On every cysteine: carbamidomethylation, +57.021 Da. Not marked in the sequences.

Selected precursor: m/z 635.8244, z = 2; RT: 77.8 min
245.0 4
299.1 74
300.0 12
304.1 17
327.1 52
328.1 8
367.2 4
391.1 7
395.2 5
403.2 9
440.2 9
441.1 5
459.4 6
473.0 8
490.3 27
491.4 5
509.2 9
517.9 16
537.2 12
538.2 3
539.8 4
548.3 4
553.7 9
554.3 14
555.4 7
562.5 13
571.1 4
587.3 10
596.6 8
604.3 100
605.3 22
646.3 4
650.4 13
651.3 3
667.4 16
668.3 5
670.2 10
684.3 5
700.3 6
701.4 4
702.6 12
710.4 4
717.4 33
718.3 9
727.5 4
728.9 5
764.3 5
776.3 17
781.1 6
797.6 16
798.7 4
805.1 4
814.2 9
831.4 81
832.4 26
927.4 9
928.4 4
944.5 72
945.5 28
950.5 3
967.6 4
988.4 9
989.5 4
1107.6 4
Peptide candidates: {"YYININSVRE": "99%"}
Molecular formula: C57H87N15O18; Calculated monoisotopic mass: 1269.6354 Da; Mass error: -0.9 ppm; Bonds covered: 9 of 9; Source protein: Probable ATP-citrate synthase subunit 2 (SPAC22A12.16, O13907)
Assigned peaks: 304.1 y2, 403.2 y3, 490.3 y4, 604.3 y5, 717.4 y6, 831.4 y7, 944.5 y8, 1107.6 y9, 327.1 b2, 440.2 b3, 667.4 b5, 562.5 b9(2+), 587.3 y5-NH3, 700.3 y6-NH3, 537.2 b4-NH3, 650.4 b5-NH3, 764.3 b6-NH3, 950.5 b8-NH3, 299.1 a2, 554.3 b4 or y9(2+), 491.4 y4 13C, 538.2 b4-NH3 13C, 605.3 y5 13C, 651.3 b5-NH3 13C, 668.3 b5 13C, 718.3 y6 13C, 832.4 y7 13C, 945.5 y8 13C

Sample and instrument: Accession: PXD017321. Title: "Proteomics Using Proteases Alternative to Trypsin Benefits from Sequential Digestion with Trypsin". Biological source: Schizosaccharomyces pombe OY26. Conditions of this sample: strain: oy26; material: whole cell lysate; extract: in-gel digest with GluC. Digestion: Glu-C. Acquisition: CID on LTQ Orbitrap Elite. Fragments were measured at unit resolution, so match them within 0.5 m/z.